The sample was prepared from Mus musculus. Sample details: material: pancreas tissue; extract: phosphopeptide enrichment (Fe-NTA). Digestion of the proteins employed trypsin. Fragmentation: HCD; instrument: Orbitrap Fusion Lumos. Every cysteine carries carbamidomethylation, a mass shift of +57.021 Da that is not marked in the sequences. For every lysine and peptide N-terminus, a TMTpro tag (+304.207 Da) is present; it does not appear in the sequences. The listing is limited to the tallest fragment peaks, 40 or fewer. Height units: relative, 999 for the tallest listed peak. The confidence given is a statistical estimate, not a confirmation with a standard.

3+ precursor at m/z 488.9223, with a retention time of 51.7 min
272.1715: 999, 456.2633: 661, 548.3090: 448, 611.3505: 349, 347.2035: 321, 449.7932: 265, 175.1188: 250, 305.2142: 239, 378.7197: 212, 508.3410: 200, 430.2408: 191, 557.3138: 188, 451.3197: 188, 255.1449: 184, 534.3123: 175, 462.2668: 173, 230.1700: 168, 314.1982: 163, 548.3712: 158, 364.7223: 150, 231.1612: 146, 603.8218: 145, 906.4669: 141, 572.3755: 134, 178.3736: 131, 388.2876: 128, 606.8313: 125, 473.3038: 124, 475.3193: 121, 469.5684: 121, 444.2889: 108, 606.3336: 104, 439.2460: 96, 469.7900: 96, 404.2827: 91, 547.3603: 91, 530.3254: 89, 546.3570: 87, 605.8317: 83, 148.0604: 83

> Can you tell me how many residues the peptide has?
9 residues long.

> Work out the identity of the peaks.
m/z 175.1188: y1 +R
m/z 272.1715: y2 +P
m/z 611.3505: y5 +PLE
m/z 231.1612: b1(2+) +R
m/z 255.1449: y2-NH3
m/z 906.4669: y8-H3PO4
m/z 314.1982: b3-H3PO4(2+)
m/z 378.7197: b4-H3PO4(2+)
m/z 548.3090: b7-H3PO4(2+)
m/z 456.2633: precursor-H3PO4(3+)
m/z 305.2142: cleaved tag

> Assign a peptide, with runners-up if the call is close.
RPS[Phospho]EPLEPR (firm, 99%)

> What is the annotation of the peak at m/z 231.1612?
m/z 231.1612 is identified as b1(2+), representing the first residue (R), charge 2+.